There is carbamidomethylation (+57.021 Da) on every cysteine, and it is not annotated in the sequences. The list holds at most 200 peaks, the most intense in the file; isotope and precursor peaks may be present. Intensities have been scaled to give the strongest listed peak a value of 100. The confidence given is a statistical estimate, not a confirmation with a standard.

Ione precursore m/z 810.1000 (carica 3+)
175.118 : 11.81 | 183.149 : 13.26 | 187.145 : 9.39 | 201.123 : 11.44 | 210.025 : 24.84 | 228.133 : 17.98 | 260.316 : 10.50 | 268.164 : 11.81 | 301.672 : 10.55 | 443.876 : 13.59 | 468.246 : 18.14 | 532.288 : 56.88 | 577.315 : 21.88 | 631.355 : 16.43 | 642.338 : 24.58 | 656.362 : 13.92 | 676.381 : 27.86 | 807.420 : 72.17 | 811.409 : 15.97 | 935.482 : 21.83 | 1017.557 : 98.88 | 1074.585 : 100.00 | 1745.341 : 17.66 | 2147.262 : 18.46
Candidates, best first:
  ITDVVNIGIGGSDLGPLMVTESLK | 90%
Mass error: -6.1 ppm | Bonds covered: 6 of 23 | Organism: Caenorhabditis elegans | Neutral mass: 2427.278 Da | Stretches of unproven order: I1-N6, I7-L14, P16-L17, T20-K24
Explained peaks:
187.15 a(2)
201.12 internal VT
228.13 internal NI
268.16 internal LGP
577.32 y(5)
642.34 b(6)
676.38 y(6)
807.42 y(7)
1017.56 y(9)
1074.59 y(10)

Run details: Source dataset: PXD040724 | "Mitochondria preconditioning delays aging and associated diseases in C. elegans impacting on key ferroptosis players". The sample was obtained from Caenorhabditis elegans. Experimental condition: material: whole worms; extract: tryptic digest of worm lysate. The protease used was trypsin. Source instrument: Q Exactive.